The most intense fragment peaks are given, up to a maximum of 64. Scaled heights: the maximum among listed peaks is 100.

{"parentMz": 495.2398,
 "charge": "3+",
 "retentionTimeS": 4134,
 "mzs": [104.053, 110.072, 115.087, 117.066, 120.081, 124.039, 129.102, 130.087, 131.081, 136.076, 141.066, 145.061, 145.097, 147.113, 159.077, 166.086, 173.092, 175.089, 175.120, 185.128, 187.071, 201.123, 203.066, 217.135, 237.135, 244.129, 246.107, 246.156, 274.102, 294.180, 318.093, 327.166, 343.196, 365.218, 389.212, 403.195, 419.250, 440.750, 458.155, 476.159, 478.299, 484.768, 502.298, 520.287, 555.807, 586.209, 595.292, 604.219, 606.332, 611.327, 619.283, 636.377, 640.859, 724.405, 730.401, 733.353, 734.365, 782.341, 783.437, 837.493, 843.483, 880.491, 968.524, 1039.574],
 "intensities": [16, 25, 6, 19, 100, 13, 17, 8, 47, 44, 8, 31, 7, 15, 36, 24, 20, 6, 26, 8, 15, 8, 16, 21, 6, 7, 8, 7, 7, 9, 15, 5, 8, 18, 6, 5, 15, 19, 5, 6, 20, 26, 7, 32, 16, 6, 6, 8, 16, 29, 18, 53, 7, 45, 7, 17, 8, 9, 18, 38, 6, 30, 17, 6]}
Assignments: 120.081 (immonium F), 129.102 (y1-H2O), 130.087 (y1-NH3), 131.081 (a2), 141.066 (b2-H2O), 147.113 (y1), 159.077 (b2), 246.107 (b3), 274.102 (internal ASD), 294.180 (y2), 318.093 (internal SDD), 343.196 (internal SALA), 365.218 (y3), 403.195 (internal PFSA), 440.750 (y8 2+), 458.155 (b5-H2O), 476.159 (b5), 478.299 (y4), 586.209 (b6-H2O), 604.219 (b6), 636.377 (y6), 783.437 (y7), 880.491 (y8)
Rank 1: SASDDQPFSALAFK (confidence 0.99)
Mods: none
Chemical formula: C66H98N16O23
Precursor mass error: -1.0 ppm
Bond coverage: 10 of 13
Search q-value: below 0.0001
Observed mass: 1482.698 Da

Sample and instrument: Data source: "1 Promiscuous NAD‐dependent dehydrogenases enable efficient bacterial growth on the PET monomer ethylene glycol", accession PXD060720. The origin of the sample is Paracoccus denitrificans SD1. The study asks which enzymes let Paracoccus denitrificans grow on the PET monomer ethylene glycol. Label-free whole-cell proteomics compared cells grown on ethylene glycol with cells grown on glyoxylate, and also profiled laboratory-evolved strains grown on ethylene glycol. Sample details: material: cells. Enzyme used for proteolysis: trypsin. MS/MS on Orbitrap Exploris 480, fragmentation by HCD.